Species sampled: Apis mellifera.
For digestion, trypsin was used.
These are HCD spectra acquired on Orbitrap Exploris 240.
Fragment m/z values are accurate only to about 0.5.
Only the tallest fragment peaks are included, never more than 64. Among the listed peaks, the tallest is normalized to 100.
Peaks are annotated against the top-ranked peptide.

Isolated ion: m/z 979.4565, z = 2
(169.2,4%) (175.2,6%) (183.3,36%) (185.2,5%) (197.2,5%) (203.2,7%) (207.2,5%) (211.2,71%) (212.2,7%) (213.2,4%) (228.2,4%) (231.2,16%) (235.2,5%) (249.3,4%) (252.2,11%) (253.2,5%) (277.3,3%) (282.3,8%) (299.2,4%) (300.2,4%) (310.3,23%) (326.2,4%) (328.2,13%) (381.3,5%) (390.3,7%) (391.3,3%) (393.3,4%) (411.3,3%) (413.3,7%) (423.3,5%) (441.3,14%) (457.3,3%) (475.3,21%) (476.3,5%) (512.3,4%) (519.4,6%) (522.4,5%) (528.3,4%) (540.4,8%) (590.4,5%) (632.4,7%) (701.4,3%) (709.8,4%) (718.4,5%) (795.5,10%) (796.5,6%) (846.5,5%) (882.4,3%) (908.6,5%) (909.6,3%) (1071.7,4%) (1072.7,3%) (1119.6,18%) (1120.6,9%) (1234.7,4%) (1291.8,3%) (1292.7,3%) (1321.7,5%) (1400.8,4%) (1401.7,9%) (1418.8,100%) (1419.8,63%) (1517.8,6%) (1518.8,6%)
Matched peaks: 1418.8 [y11] | 1419.8 [y11 iso1] | 310.3 [b3-H2O] | 475.3 [y3] | 1119.6 [y8] | 231.2 [b2] | 441.3 [b4] | 328.2 [b3] | 1401.7 [y11-NH3] | 1120.6 [y8 iso1] | 540.4 [b5] | 413.3 [a4] | 203.2 [a2] | 175.2 [y1] | 1517.8 [y12] | 1518.8 [y12 iso1] | 846.5 [y6] | 908.6 [b9-H2O] | 522.4 [b5-H2O] | 718.4 [y5] | 423.3 [b4-H2O] | 590.4 [y4] | 1321.7 [y10] | 476.3 [y3 iso1] | 300.2 [a3] | 512.3 [a5] | 1234.7 [y9] | 1400.8 [y11-H2O] | 701.4 [y5-NH3] | 457.3 [y3-H2O] | 909.6 [b9-H2O iso1]
Peptide: TEPLVPSDSWQQDWNR (99%)
Backbone bonds with an ion: 12 of 15
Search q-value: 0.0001
Protein's organism: Apis mellifera
Measured neutral mass: 1956.898 Da